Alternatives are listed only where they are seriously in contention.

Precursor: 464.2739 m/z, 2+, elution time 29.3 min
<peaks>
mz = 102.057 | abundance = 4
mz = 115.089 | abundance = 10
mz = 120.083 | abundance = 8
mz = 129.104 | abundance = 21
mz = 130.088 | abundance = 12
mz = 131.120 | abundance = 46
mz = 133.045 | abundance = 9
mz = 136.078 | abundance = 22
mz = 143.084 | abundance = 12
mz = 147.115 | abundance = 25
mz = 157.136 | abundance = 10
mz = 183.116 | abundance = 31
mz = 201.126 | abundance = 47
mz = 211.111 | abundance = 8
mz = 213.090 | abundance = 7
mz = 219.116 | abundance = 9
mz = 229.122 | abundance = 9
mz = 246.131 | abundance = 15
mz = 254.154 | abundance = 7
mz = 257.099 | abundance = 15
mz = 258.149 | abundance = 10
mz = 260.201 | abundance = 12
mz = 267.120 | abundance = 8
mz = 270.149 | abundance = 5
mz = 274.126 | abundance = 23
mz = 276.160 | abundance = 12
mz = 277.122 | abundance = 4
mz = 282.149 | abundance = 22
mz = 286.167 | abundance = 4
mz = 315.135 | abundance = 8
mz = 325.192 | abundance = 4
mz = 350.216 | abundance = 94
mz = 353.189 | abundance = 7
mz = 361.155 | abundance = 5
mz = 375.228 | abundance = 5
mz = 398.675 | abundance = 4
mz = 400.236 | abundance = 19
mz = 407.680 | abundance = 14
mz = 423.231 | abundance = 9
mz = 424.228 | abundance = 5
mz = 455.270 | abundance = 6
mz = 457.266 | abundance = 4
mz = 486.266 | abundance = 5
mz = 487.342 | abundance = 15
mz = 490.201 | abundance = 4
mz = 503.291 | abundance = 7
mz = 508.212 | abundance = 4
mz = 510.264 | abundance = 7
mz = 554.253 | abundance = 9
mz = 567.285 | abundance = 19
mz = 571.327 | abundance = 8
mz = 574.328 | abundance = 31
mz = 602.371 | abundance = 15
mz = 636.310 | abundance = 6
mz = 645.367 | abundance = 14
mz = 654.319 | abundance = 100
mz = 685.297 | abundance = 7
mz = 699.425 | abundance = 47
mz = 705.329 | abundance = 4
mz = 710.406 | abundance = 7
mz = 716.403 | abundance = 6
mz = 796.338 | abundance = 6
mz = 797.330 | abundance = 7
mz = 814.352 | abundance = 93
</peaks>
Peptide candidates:
1. EVPDAIRK 95%
Precursor error: +15.8 ppm
Share of listed intensity explained: 29%
Source protein: Small ribosomal subunit protein uS5 (rpsE, A0A1D2L5F4)
Protein positions: 56-63
Organism: Brochothrix thermosphacta
Precursor neutral mass: 926.533 Da
Termini: one end was not made by the enzyme
Order not fixed by the main ion series: E1-V2, A5-R7
Peak annotations: 102.057 a1 | 129.104 y1-H2O | 130.088 y1-NH3 | 147.115 y1 | 201.126 a2 | 211.111 b2-H2O | 229.122 b2 | 350.216 y6++ | 455.270 precursor-H2O++ | 487.342 y4 | 602.371 y5 | 699.425 y6

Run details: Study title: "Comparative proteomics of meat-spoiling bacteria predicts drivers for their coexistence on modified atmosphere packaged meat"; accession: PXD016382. The sample: material: bacterial cells; medium: meat simulation medium; time: exponential growth phase. Digestion was done with trypsin. Acquisition: HCD on Q Exactive HF-X.